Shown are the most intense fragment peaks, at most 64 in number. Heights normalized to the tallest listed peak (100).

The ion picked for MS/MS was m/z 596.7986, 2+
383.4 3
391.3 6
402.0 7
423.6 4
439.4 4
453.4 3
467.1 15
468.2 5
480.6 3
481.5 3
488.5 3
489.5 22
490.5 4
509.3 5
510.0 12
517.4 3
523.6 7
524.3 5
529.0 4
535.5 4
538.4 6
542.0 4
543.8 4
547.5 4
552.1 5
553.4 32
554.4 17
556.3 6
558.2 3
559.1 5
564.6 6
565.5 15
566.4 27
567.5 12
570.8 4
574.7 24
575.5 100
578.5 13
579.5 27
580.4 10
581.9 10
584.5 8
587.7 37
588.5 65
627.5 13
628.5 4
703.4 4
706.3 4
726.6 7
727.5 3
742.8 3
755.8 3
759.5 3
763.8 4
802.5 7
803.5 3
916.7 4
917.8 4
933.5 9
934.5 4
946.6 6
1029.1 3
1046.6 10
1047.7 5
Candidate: [+43.0058]-GDNHVHVMIK (prob. 80%)
Matched peaks: 391.3 = y3, 489.5 = y8^2, 566.4 = b5, 567.5 = b5 M+1, 587.7 = p-H2O^2, 627.5 = y5, 628.5 = y5 M+1, 703.4 = b6, 726.6 = y6, 727.5 = y6 M+1, 802.5 = b7, 803.5 = b7 M+1, 933.5 = b8, 934.5 = b8 M+1, 1046.6 = b9, 1047.7 = b9 M+1

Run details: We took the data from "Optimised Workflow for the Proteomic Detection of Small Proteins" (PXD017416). Organism(s): Bacillus subtilis subsp. subtilis str. 168. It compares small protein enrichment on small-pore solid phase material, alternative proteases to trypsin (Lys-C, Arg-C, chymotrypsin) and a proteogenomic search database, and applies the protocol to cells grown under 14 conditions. The sample: strain: 168 trp+; material: cells; extract: Lys-C digest; method: LTQ Orbitrap Elite, CID. Proteins were subjected to digestion with trypsin. The experiment used CID for fragmentation. MS2 resolution: low (0.5 m/z tolerance).